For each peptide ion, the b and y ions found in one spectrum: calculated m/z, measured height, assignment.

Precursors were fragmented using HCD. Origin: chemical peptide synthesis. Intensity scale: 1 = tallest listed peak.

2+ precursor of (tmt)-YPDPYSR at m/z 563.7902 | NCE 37
(522.267,1.000) = y(4)
(605.313,0.650) = b(3)
(393.234,0.190) = b(1)
(175.119,0.100) = y(1)
(734.347,0.070) = y(6)
(865.429,0.030) = b(5)
(262.151,0.020) = y(2)
(702.366,0.020) = b(4)
(490.286,0.010) = b(2)
(952.461,0.010) = b(6)

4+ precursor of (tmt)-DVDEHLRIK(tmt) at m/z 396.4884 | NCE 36
(379.776,1.000) = y(4)(2+)
(559.292,0.960) = b(3)
(345.197,0.810) = b(1)
(448.306,0.540) = y(5)(2+)
(299.206,0.340) = y(5)(3+)
(444.266,0.320) = b(2)
(376.276,0.310) = y(1)
(323.234,0.270) = y(3)(2+)
(489.360,0.240) = y(2)
(688.335,0.200) = b(4)
(512.827,0.190) = y(6)(2+)
(570.340,0.190) = y(7)(2+)
(413.201,0.040) = b(5)(2+)
(619.875,0.030) = y(8)(2+)
(365.531,0.020) = b(7)(3+)
(342.220,0.010) = y(6)(3+)
(380.563,0.010) = y(7)(3+)

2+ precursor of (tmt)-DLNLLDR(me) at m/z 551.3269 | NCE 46
(189.135,1.000) = y(1)
(572.324,0.730) = b(3)
(345.197,0.460) = b(1)
(458.281,0.230) = b(2)
(685.408,0.160) = b(4)
(757.457,0.150) = y(6)
(304.162,0.080) = y(2)
(530.330,0.050) = y(4)
(417.246,0.040) = y(3)
(644.373,0.040) = y(5)
(798.492,0.020) = b(5)
(913.519,0.020) = b(6)

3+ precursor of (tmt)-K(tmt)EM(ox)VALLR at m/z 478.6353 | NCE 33
(175.119,1.000) = y(1)
(573.852,0.450) = b(6)(2+)
(517.309,0.290) = b(5)(2+)
(358.739,0.260) = b(2)(2+)
(294.218,0.210) = b(1)(2+)
(630.393,0.170) = b(7)(2+)
(432.257,0.100) = b(3)(2+)
(481.791,0.100) = b(4)(2+)
(401.287,0.090) = y(3)
(288.203,0.080) = y(2)

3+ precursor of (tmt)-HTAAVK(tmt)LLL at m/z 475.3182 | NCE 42
(533.842,1.000) = b(6)(2+)
(367.229,0.880) = b(1)
(610.351,0.790) = b(4)
(270.161,0.760) = b(3)(2+)
(234.642,0.710) = b(2)(2+)
(305.679,0.660) = b(4)(2+)
(539.314,0.420) = b(3)
(468.277,0.340) = b(2)
(184.118,0.190) = b(1)(2+)
(245.186,0.110) = y(2)
(709.419,0.100) = b(5)
(590.384,0.090) = b(7)(2+)
(132.102,0.070) = y(1)
(715.528,0.070) = y(4)
(355.213,0.040) = b(5)(2+)
(814.596,0.020) = y(5)
(358.270,0.010) = y(3)
(885.633,0.010) = y(6)

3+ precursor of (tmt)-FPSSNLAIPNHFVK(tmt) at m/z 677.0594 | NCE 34
(946.520,1.000) = b(7)
(485.787,0.935) = y(6)(2+)
(970.567,0.870) = y(6)
(762.398,0.727) = b(5)
(376.276,0.701) = y(1)
(475.344,0.662) = y(2)
(622.413,0.636) = y(3)
(1059.604,0.610) = b(8)
(380.239,0.455) = y(4)(2+)
(875.482,0.247) = b(6)
(377.239,0.234) = b(1)
(759.471,0.208) = y(4)
(437.261,0.117) = y(5)(2+)
(542.329,0.117) = y(7)(2+)
(704.383,0.104) = b(11)(2+)
(873.514,0.104) = y(5)
(826.970,0.091) = y(13)(2+)
(561.323,0.065) = b(3)
(648.355,0.065) = b(4)
(827.451,0.065) = b(13)(2+)
(777.917,0.039) = b(12)(2+)
(1083.651,0.039) = y(7)
(1270.699,0.039) = b(10)
(1154.688,0.013) = y(8)

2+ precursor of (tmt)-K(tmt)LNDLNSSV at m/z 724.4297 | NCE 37
(465.295,1.000) = b(4)(2+)
(578.858,0.470) = b(6)(2+)
(622.374,0.200) = b(7)(2+)
(521.837,0.190) = b(5)(2+)
(665.890,0.080) = b(8)(2+)
(929.582,0.080) = b(4)
(205.118,0.050) = y(2)
(587.428,0.050) = b(1)
(1156.709,0.030) = b(6)
(814.555,0.020) = b(3)
(1042.666,0.020) = b(5)
(118.086,0.010) = y(1)
(292.150,0.010) = y(3)

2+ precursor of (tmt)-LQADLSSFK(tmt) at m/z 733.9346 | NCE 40
(657.377,1.000) = b(4)
(343.254,0.650) = b(1)
(471.313,0.490) = b(2)
(810.492,0.350) = y(5)
(697.408,0.270) = y(4)
(857.493,0.220) = b(6)
(610.376,0.210) = y(3)
(770.461,0.190) = b(5)
(542.350,0.160) = b(3)
(996.556,0.110) = y(7)
(925.519,0.100) = y(6)
(1124.615,0.080) = y(8)

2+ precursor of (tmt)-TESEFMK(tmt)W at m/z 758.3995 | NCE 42
(676.335,1.000) = b(4)
(823.404,0.680) = b(5)
(460.260,0.460) = b(2)
(562.355,0.400) = y(2)
(331.218,0.320) = b(1)
(954.444,0.320) = b(6)
(547.292,0.300) = b(3)
(693.396,0.210) = y(3)
(840.464,0.200) = y(4)
(1056.539,0.110) = y(6)
(656.355,0.080) = b(7)(2+)
(969.507,0.050) = y(5)
(1185.581,0.050) = y(7)
(205.097,0.020) = y(1)

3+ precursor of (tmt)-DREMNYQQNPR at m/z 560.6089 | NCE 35
(704.827,1.000) = b(9)(2+)
(583.777,0.818) = b(7)(2+)
(175.119,0.636) = y(1)
(514.273,0.636) = y(4)
(647.806,0.636) = b(8)(2+)
(272.172,0.545) = y(2)
(438.216,0.364) = b(5)(2+)
(642.332,0.364) = y(5)
(460.223,0.273) = y(7)(2+)
(519.747,0.273) = b(6)(2+)
(805.395,0.273) = y(6)
(315.674,0.182) = b(3)(2+)
(345.197,0.182) = b(1)
(386.215,0.182) = y(3)
(668.315,0.182) = y(10)(2+)
(753.354,0.182) = b(10)(2+)
(919.438,0.182) = y(7)
(251.153,0.091) = b(2)(2+)
(1050.479,0.091) = y(8)

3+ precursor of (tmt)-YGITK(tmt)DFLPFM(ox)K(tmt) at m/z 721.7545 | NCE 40
(568.839,1.000) = b(6)(2+)
(642.374,0.450) = b(7)(2+)
(698.916,0.320) = b(8)(2+)
(376.276,0.170) = y(1)
(1136.672,0.130) = b(6)
(393.234,0.120) = b(1)
(450.255,0.120) = b(2)
(563.339,0.120) = b(3)
(767.432,0.080) = y(4)
(1283.740,0.070) = b(7)
(664.387,0.060) = b(4)
(820.976,0.050) = b(10)(2+)
(1396.824,0.050) = b(8)
(511.326,0.040) = b(5)(2+)
(747.442,0.040) = b(9)(2+)
(523.311,0.030) = y(2)
(670.380,0.020) = y(3)
(1787.981,0.020) = b(11)
(384.220,0.010) = y(4)(2+)
(1021.645,0.010) = b(5)
(1027.585,0.010) = y(6)

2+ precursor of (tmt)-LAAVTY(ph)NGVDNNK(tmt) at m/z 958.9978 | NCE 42
(485.328,1.000) = b(3)
(414.291,0.960) = b(2)
(343.254,0.790) = b(1)
(584.397,0.400) = b(4)
(604.362,0.370) = y(3)
(376.276,0.360) = y(1)
(490.319,0.180) = y(2)
(875.478,0.170) = y(6)
(685.445,0.160) = b(5)
(719.389,0.140) = y(4)
(818.457,0.030) = y(5)
(928.474,0.020) = b(6)
(989.521,0.020) = y(7)
(1042.517,0.020) = b(7)
(1099.539,0.020) = b(8)
(1313.634,0.020) = b(10)

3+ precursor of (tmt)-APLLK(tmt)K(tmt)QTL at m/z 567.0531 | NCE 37
(301.207,1.000) = b(1)
(699.976,0.640) = y(8)(2+)
(491.347,0.080) = b(5)(2+)
(511.344,0.070) = b(3)
(594.908,0.070) = y(6)(2+)
(538.366,0.060) = y(5)(2+)
(718.466,0.060) = y(4)
(624.428,0.040) = b(4)
(398.260,0.020) = b(2)
(651.450,0.020) = y(7)(2+)
(1075.724,0.020) = y(5)
(132.102,0.010) = y(1)
(233.150,0.010) = y(2)
(669.976,0.010) = b(6)(2+)